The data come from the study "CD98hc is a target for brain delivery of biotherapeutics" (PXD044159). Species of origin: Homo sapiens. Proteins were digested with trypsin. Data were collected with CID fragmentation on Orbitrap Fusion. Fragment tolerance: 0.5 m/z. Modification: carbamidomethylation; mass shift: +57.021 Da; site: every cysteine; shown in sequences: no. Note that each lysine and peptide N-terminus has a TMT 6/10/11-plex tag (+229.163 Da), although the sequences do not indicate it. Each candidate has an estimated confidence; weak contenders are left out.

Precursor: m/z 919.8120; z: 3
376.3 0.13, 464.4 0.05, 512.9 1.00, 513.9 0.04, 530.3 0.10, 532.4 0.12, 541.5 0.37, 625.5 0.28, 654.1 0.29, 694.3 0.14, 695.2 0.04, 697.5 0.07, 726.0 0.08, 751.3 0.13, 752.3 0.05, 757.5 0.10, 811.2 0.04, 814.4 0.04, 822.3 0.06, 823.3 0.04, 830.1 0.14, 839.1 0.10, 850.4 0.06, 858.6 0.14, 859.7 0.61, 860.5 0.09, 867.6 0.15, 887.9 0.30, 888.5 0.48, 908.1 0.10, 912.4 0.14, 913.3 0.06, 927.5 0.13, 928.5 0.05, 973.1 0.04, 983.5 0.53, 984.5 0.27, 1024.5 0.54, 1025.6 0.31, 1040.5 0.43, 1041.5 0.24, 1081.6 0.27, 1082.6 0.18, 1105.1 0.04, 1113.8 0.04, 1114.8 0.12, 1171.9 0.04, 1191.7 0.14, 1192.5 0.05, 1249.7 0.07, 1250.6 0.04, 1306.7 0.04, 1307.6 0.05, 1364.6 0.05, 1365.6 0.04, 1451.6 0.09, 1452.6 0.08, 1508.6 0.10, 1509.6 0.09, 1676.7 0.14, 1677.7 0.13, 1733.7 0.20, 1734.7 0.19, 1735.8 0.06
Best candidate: GEGGP[Oxidation]P[Oxidation]GVAGPP[Oxidation]GGSGPAGPP[Oxidation]GPQGVK
P(correct): 0.70
Precursor neutral mass: 2756.414 Da
Peaks accounted for: y8++ (512.9) | y17++ (859.7) | y8 (1024.5) | b9 (983.5) | b10 (1040.5) | y9++ (541.5) | y8 isotope (1025.6) | y18++ (887.9) | y12++ or b13++ (654.1) | y11++ (625.5) | b9 isotope (984.5) | y9 (1081.6) | b10 isotope (1041.5) | b19 (1733.7) | b19 isotope (1734.7) | y9 isotope (1082.6) | b19++ (867.6) | b18-H2O++ (830.1) | b8 (912.4) | b26++ (1191.7) | b19-H2O++ (858.6) | b18 (1676.7) | b18 isotope (1677.7) | y7 (927.5) | y1 (376.3) | y23++ (1114.8) | y3 (532.4) | b18++ (839.1) | b16 (1508.6) | b4 (530.3) | y5 (757.5) | b15 (1451.6) | b16 isotope (1509.6) | y14++ (726.0) | b15 isotope (1452.6) | y13++ (697.5) | y11 (1249.7) | b8 isotope (913.3) | y17-H2O++ (850.4) | b14 (1364.6) | y7 isotope (928.5) | b13 (1307.6) | y7++ (464.4) | y6 (814.4) | y25++ (1171.9) | y12 (1306.7) | y16++ (811.2) | b14 isotope (1365.6) | y20++ (973.1)